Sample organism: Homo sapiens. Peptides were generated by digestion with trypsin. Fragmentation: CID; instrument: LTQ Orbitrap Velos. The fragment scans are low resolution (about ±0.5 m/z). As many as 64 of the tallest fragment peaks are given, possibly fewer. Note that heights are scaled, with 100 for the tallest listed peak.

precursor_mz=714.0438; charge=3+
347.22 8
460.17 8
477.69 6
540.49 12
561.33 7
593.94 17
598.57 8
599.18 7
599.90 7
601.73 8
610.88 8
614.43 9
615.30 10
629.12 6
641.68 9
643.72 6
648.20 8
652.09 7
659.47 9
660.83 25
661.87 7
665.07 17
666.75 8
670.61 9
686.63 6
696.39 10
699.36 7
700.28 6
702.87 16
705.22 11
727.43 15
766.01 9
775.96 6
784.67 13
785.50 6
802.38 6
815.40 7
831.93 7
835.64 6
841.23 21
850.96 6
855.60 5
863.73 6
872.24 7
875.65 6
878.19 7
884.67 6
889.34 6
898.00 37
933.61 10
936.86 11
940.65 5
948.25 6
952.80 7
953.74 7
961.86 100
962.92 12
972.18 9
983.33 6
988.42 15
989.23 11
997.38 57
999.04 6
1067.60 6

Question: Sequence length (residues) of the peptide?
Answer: Residues: 19.

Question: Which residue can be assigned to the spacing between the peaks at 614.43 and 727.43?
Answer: Here the gap is 113.00, a match for leucine or isoleucine (L/I) with its residue mass of 113.08.

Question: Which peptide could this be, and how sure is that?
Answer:
#1 KLEDQLQGGQLEEVILQAE, firm

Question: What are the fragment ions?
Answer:
mz,ion
347.22,y3
460.17,y4
540.49,b10-H2O^2
614.43,b5
670.61,b12^2
727.43,b6
784.67,b14^2
841.23,b15^2
855.60,b7
961.86,b17^2
997.38,b18^2

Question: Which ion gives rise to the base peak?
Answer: That peak, m/z 961.86, is b17^2: the first 17 residues (KLEDQLQGGQLEEVILQ), charge 2+.

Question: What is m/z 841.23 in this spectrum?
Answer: m/z 841.23 is due to b15^2, that is, the first 15 residues (KLEDQLQGGQLEEVI), charge 2+.